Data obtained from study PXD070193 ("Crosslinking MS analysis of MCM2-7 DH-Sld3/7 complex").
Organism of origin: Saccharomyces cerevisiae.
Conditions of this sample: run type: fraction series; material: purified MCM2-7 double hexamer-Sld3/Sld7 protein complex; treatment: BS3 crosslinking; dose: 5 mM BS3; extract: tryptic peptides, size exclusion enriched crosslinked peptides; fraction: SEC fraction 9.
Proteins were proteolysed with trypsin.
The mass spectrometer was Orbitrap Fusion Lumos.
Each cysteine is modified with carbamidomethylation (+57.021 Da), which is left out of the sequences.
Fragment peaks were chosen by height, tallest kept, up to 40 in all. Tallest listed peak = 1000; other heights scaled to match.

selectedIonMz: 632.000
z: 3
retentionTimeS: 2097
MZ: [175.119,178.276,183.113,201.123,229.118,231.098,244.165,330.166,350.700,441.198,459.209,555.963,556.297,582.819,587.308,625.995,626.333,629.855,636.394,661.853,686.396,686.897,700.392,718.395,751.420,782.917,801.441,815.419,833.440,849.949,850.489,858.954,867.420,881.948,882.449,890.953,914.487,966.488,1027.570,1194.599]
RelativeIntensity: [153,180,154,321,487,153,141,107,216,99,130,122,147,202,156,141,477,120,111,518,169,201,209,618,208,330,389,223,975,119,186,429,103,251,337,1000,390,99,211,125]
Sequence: IDTELASHIVDLHM[+15.9949]KR
Match confidence: 0.99
Modified residues: oxidation on M14
Intensity explained: 94%
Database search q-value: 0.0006
Organism: Saccharomyces cerevisiae
Order not shown by the fragments: H13-K15
Annotation: {"175.12": "y1", "201.12": "a2", "229.12": "b2", "231.10": "int TE", "330.17": "b3", "350.70": "y5++", "441.20": "b4-H2O", "459.21": "b4", "555.96": "y14+++", "556.30": "y14+++ isotope", "582.82": "y9++", "587.31": "y4", "626.00": "precursor-H2O+++", "626.33": "y10++", "629.86": "y11-CH4SO++", "636.39": "y5-CH4SO", "661.85": "y11++", "686.40": "y12-CH4SO++", "686.90": "y12-CH4SO++ isotope", "700.39": "y5", "718.40": "y12++", "751.42": "y6-CH4SO", "782.92": "y13++", "801.44": "y14-CH4SO++", "815.42": "y6", "833.44": "y14++", "850.49": "y7-CH4SO", "858.95": "y15-CH4SO++", "867.42": "b8", "881.95": "y15-H2O++", "882.45": "y15-NH3++", "890.95": "y15++", "914.49": "y7", "1027.57": "y8", "1194.60": "b11"}